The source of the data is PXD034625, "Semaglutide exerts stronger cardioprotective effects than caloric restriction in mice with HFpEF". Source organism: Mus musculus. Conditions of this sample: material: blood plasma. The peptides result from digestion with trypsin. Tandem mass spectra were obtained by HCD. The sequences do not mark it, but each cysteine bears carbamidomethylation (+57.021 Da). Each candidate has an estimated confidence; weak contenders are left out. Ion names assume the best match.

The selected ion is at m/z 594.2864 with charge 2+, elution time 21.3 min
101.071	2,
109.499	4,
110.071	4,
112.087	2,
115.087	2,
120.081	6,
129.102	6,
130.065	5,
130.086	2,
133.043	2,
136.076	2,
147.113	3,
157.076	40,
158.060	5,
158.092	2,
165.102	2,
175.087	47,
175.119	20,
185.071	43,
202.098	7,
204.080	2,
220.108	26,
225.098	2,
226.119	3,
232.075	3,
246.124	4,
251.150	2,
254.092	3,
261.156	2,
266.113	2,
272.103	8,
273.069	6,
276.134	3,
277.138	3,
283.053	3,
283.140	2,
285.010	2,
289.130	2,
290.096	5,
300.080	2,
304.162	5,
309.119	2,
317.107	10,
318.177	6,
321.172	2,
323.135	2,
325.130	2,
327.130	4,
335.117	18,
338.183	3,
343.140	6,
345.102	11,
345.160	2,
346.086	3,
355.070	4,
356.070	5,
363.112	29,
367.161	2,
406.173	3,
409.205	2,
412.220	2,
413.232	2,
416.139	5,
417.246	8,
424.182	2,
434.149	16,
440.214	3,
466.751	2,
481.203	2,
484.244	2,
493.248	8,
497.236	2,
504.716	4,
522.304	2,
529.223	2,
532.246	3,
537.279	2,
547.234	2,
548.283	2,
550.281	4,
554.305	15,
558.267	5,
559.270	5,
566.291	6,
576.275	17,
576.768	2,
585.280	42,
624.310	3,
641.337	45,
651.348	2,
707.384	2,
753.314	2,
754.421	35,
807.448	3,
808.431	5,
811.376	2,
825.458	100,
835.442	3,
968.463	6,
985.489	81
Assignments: 825.458 y7+, 985.489 y8+, 175.087 a1+, 641.337 y5+, 585.280 p-H2O++, 754.421 y6+, 363.112 b2+, 175.119 y1+, 335.117 a2+, 434.149 b3+, 554.305 y4+, 345.102 b2-H2O+, 417.246 y3+, 493.248 y8++, 968.463 y8-NH3+, 304.162 y2+, 416.139 b3-H2O+, 808.431 y7-NH3+, 110.071 immonium H, 232.075 int(CA), 338.183 int(LSH), 624.310 y5-NH3+, 807.448 y7-H2O+, 529.223 b4-H2O+, 753.314 b6-H2O+, 345.160 int(CAL), 112.087 immonium R-NH3, 204.080 int(CA-CO), 158.092 y1-NH3+, 413.232 y7++, 537.279 y4-NH3+, 225.098 int(SH), 547.234 b4+, 133.043 immonium C(cam), 484.244 y8-H2O++, 321.172 y5++, 251.150 int(HL)
Best hit: W[Oxidation]CALSHLER, 90%
Modifications: oxidation on W1
Chemical formula: C51H78N16O15S
Theoretical neutral mass: 1186.5553 Da
Cleavages seen: 8 of 8
Order not fixed by the main ion series: none